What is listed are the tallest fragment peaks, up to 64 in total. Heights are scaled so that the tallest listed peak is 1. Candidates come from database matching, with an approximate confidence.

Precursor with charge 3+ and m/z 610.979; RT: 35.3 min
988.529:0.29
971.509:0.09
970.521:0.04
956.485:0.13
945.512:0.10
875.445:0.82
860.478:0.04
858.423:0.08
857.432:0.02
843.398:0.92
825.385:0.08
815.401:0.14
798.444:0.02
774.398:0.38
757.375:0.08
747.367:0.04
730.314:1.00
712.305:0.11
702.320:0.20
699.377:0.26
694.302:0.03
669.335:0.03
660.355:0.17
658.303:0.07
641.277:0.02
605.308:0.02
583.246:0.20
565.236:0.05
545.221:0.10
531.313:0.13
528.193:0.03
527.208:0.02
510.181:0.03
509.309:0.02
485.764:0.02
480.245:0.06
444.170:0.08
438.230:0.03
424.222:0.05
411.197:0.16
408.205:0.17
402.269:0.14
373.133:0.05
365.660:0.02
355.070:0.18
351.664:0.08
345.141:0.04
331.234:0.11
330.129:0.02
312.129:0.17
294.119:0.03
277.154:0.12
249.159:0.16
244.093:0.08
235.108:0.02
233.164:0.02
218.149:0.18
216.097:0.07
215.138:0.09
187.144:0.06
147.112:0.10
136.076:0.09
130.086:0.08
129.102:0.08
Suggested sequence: SSHVGDFIITNEEAIAK (near certain, 99%)
Theoretical neutral mass: 1829.9159 Da
Intensity explained: 79%
Bond coverage: 13 of 16
Organism: Nezara viridula
Order not shown by the fragments: S1-H3, G5-D6
Ion assignments: 129.102: y1-H2O; 130.086: y1-NH3; 147.112: y1; 187.144: int(IT-CO); 215.138: int(IT); 216.097: int(TN); 218.149: y2; 244.093: int(NE); 294.119: b3-H2O; 312.129: b3; 330.129: int(EEA); 331.234: y3; 345.141: int(TNE); 365.660: b7++; 373.133: int(NEE); 402.269: y4; 411.197: b4; 438.230: y8++; 444.170: int(NEEA); 485.764: y9-H2O++; 531.313: y5; 565.236: b6-H2O; 583.246: b6; 605.308: parent-NH3+++; 660.355: y6; 702.320: a7; 712.305: b7-H2O; 730.314: b7; 757.375: y7-NH3; 774.398: y7; 815.401: a8; 825.385: b8-H2O; 843.398: b8; 857.432: y8-H2O; 858.423: y8-NH3; 875.445: y8; 956.485: b9; 970.521: y9-H2O; 971.509: y9-NH3; 988.529: y9

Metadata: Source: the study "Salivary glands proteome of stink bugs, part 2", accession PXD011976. Sampled organism(s): Nezara viridula. Conditions of this sample: material: salivary glands; sex and stage: mature female; extract: soluble protein extract, trypsin digest. Proteins were subjected to digestion with trypsin. Measured on Q Exactive Plus.